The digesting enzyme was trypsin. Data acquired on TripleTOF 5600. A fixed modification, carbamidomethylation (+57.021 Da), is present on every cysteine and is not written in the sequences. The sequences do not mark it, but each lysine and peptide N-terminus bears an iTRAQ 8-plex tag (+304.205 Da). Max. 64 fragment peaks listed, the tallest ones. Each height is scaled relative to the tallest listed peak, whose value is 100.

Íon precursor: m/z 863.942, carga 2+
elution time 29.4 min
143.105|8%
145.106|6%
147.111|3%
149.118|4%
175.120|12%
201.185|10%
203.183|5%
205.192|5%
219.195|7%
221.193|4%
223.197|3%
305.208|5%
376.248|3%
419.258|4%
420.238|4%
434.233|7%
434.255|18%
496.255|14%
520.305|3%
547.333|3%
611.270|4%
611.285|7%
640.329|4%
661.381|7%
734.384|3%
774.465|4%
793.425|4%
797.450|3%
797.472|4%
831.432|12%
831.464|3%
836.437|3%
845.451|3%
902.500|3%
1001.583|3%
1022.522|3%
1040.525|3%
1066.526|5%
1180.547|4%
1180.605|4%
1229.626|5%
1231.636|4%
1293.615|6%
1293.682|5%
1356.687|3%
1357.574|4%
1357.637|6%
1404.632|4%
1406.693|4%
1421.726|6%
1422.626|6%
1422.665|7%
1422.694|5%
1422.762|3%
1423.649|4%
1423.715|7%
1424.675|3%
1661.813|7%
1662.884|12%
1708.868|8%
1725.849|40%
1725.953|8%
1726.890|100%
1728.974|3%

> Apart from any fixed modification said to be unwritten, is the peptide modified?
No, none to report.

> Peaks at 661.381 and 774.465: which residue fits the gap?
Peak-to-peak difference 113.084; matches leucine or isoleucine (L/I), residue mass 113.084.

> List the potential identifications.
ELNIQVDDSYAR (confidence 99%)

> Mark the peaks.
parent 1726.890, b1 434.255, y4 496.255, y1 175.120, y5 611.285, b3 661.381, y9 1066.526, y10 1180.547, b8 1231.636, b4 774.465, b2 547.333, b6 1001.583

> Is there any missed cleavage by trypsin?
It has none.

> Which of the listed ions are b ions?
b1, b2, b3, b4, b6 and b8.

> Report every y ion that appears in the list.
y1, y4, y5, y9 and y10.

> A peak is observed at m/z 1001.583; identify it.
The peak at m/z 1001.583 is b6: the first 6 residues (ELNIQV), charge 1+.